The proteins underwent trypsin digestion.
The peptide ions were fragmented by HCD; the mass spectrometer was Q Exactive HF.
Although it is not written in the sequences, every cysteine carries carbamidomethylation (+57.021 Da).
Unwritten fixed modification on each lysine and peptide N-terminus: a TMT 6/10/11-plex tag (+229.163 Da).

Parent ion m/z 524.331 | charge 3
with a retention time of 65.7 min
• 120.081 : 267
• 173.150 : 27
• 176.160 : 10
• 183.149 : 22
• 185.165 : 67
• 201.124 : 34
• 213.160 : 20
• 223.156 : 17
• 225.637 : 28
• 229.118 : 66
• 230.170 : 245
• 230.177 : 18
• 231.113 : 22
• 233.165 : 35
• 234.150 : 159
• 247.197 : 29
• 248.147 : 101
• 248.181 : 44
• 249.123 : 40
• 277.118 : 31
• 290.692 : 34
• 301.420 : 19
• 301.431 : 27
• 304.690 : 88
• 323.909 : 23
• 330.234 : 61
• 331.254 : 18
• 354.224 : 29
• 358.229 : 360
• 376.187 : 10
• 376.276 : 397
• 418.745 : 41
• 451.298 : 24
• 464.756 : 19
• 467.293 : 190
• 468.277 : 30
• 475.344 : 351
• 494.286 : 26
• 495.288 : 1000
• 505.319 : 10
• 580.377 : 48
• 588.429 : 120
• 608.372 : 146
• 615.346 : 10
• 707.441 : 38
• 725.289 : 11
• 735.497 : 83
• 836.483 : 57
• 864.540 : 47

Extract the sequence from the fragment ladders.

Taking the precursor at m/z 524.331 with its charge of 3+, we get a neutral mass of 1569.971 Da.

The y ions, taken from the C-terminus, build up from water plus a proton (19.018):
y1 376.276: +357.258 = K(+229.16)
y2 475.344: +99.068 = V
y3 588.429: +113.085 = L/I
y4 735.497: +147.068 = F
y5 864.540: +129.043 = E
Spacing between the final y ion and MH+: 706.44 = a gap that this step does not resolve

b series, reading in from the N-terminus, initial value a proton (1.007):
b1 358.229: +357.222 = Q with the terminal +229.16
b2 495.288: +137.059 = H
b3 608.372: +113.084 = L/I
b4 707.441: +99.069 = V
b5 836.483: +129.042 = E

Record: peptide QHIVEFLVK, matched; mass 1569.965 Da, calculated. These steps cannot tell L from I.

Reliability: 99%
Explained peaks:
b2: 495.288
y1: 376.276
b1: 358.229
y2: 475.344
imm F: 120.081
whole tag: 230.170
a2: 467.293
b3: 608.372
y3: 588.429
b2^2: 248.147
b3^2: 304.690
y4: 735.497
internal IV-CO: 185.165
internal VE: 229.118
a1: 330.234
b5: 836.483
a3: 580.377
y5: 864.540
b5^2: 418.745
internal EF-CO: 249.123
b4: 707.441
internal VE-CO: 201.124
internal EF: 277.118
b4^2: 354.224
internal IV: 213.160
internal VEF: 376.187